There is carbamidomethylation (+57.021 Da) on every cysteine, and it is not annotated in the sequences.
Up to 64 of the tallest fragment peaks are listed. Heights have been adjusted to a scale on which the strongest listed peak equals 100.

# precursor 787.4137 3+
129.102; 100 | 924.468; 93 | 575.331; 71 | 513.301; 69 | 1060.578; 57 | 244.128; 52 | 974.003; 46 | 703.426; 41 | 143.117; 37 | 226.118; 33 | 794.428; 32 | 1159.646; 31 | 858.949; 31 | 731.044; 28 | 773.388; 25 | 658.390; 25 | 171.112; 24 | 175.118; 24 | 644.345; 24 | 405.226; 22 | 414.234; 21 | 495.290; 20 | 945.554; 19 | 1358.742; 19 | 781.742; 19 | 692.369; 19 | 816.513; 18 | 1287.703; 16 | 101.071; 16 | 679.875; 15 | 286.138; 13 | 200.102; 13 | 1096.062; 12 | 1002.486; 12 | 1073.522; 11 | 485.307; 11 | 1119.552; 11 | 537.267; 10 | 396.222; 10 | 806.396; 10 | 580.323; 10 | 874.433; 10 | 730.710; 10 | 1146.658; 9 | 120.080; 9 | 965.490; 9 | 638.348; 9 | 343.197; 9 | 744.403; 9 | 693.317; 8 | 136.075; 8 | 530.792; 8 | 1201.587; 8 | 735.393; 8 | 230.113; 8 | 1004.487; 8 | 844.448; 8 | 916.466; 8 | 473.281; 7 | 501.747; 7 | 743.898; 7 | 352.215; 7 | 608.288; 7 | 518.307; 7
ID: GLDKVMETQAQVDELKGIMVR (99%)
Molecular formula: C100H174N28O33S2 | Calculated mass: 2359.2240 Da | Precursor mass error: -2.0 ppm | Matched intensity: 78% | Bonds covered: 18 of 20 | Protein's organism: Homo sapiens | Residues the ladder does not order: G1-L2, M19-V20
Assigned peaks: 101.071 = immonium Q; 143.117 = a2; 171.112 = b2; 175.118 = y1; 200.102 = internal-QA; 230.113 = internal-TQ; 244.128 = internal-DK; 286.138 = b3; 343.197 = internal-DKV; 352.215 = y6++; 396.222 = b4-H2O; 405.226 = y3; 414.234 = b4; 473.281 = y8++; 485.307 = a5; 495.290 = b5-H2O; 501.747 = b9++; 513.301 = b5; 518.307 = y4; 530.792 = y9++; 537.267 = b10++; 575.331 = y5; 580.323 = y10++; 644.345 = b6; 679.875 = y12++; 692.369 = y18+++; 703.426 = y6; 730.710 = y19+++; 735.393 = y13-NH3++; 743.898 = y13++; 744.403 = y13++ isotope; 773.388 = b7; 781.742 = parent-NH3+++; 794.428 = y14++; 816.513 = y7; 858.949 = y15++; 874.433 = b8; 924.468 = y16++; 945.554 = y8; 965.490 = y17-NH3++; 974.003 = y17++; 1002.486 = b9; 1060.578 = y9; 1073.522 = b10; 1159.646 = y10; 1201.587 = b11; 1287.703 = y11; 1358.742 = y12

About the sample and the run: The sample was prepared from Homo sapiens. Experimental condition: extract: whole proteome; method: triplex SILAC (light/medium/heavy), basic reversed-phase fractionation, Q Exactive; silac mix: light lenalidomide 1 uM, medium lenalidomide 10 uM, heavy DMSO; fraction: 15. The proteins underwent trypsin digestion. Fragmentation = HCD.